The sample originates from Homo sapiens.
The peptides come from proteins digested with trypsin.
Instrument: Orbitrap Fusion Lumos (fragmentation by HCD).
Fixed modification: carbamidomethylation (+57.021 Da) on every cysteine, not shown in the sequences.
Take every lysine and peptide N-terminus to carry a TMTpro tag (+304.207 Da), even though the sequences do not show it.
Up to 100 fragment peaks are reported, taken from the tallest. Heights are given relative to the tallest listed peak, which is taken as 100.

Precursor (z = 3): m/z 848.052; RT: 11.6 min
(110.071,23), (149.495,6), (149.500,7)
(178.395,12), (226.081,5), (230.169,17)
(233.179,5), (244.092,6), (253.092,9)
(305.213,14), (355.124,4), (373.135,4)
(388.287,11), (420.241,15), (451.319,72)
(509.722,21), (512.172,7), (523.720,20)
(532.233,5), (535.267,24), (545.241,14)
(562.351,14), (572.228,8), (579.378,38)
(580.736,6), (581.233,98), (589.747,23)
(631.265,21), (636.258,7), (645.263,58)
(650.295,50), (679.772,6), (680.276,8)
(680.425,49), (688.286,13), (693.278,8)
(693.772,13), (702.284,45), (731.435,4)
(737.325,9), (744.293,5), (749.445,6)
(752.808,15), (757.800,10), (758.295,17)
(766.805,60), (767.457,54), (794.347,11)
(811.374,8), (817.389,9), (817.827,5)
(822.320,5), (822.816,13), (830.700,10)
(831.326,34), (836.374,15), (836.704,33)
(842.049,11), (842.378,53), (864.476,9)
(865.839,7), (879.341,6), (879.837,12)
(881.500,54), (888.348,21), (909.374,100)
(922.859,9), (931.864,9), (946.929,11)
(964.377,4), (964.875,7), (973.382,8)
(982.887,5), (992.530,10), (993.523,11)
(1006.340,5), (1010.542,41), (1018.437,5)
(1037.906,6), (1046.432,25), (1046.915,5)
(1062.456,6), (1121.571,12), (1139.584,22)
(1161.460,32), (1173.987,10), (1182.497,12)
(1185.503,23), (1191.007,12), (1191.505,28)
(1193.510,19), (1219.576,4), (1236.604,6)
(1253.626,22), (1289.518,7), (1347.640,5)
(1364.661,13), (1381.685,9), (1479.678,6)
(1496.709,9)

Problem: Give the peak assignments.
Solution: 451.319 y1 +K; 579.378 y2 +Q; 680.425 y3 +T; 767.457 y4 +S; 881.500 y5 +N; 1010.542 y6 +E; 1139.584 y7 +E; 1253.626 y8 +N; 1381.685 y9 +Q; 1496.709 y10 +D; 817.389 y11^2 +H; 946.929 y14^2 +SGD; 420.241 b1 +D; 535.267 b2 +D; 650.295 b3 +D; 737.325 b4 +S; 794.347 b5 +G; 909.374 b6 +D; 1046.432 b7 +H; 523.720 b7^2; 1161.460 b8 +D; 581.233 b8^2; 1289.518 b9 +Q; 645.263 b9^2; 702.284 b10^2 +N; 766.805 b11^2 +E; 831.326 b12^2 +E; 888.348 b13^2 +N; 931.864 b14^2 +S; 562.351 y2-NH3; 749.445 y4-H2O; 864.476 y5-NH3; 992.530 y6-H2O; 993.523 y6-NH3; 1121.571 y7-H2O; 1236.604 y8-NH3; 1364.661 y9-NH3; 1479.678 y10-NH3; 572.228 b8-H2O^2; 636.258 b9-H2O^2; 693.278 b10-H2O^2; 693.772 b10-NH3^2; 757.800 b11-H2O^2; 758.295 b11-NH3^2; 822.320 b12-H2O^2; 822.816 b12-NH3^2; 879.341 b13-H2O^2; 879.837 b13-NH3^2; 922.859 b14-H2O^2; 973.382 b15-H2O^2; 1037.906 b16-NH3^2; 1018.437 a7; 842.049 prec-H2O^3; 842.378 prec-NH3^3; 244.092 int(DQ); 253.092 int(DH); 355.124 int(NEE-H2O); 373.135 int(NEE); 110.071 imm H; 305.213 tag ion

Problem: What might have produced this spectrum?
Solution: DDDSGDHDQNEENSTQK (near certain)

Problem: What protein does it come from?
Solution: Eukaryotic translation initiation factor 4E type 2 (EIF4E2, O60573), residues 10 to 26.

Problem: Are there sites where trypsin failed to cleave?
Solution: None.